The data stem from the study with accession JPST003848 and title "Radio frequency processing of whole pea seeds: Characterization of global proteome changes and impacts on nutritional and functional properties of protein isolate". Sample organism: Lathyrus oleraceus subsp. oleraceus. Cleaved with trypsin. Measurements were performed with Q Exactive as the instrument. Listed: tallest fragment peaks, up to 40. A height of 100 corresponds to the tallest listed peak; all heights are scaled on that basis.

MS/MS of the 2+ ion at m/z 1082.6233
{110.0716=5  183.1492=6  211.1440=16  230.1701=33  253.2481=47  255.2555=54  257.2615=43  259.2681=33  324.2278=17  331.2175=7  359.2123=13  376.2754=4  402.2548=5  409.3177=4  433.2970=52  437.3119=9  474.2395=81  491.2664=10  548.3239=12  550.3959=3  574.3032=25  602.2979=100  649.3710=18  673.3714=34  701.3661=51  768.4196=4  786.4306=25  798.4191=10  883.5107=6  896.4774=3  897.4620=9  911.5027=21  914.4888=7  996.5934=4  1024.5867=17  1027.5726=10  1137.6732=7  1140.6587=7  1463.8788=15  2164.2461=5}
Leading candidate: [+229.1629]-EDQVPLIIIQHTDGK[+229.1629] (very high, 99%)
Mods: a TMT 6/10/11-plex tag on the N-terminus and a TMT 6/10/11-plex tag on K15
Chemical formula: C91[13C]8H164N22[15N]2O29
Precursor mass error: +0.7 ppm
Intensity explained: 77%
Backbone bonds with an ion: 14 of 14
Precursor neutral mass: 2163.232 Da
Identified fragments: 110.0716 (immonium H); 183.1492 (int(PL-CO)); 211.1440 (int(PL)); 230.1701 (intact tag); 324.2278 (int(PLI)); 331.2175 (a1); 359.2123 (b1); 376.2754 (y1); 433.2970 (y2); 437.3119 (int(PLII)); 474.2395 (b2); 548.3239 (y3); 550.3959 (int(PLIII)); 574.3032 (a3); 602.2979 (b3); 649.3710 (y4); 673.3714 (a4); 701.3661 (b4); 768.4196 (y5-H2O); 786.4306 (y5); 798.4191 (b5); 883.5107 (a6); 896.4774 (y6-H2O); 897.4620 (y6-NH3); 911.5027 (b6); 914.4888 (y6); 996.5934 (a7); 1024.5867 (b7); 1027.5726 (y7); 1137.6732 (b8); 1140.6587 (y8); 1463.8788 (y11); 2164.2461 (p)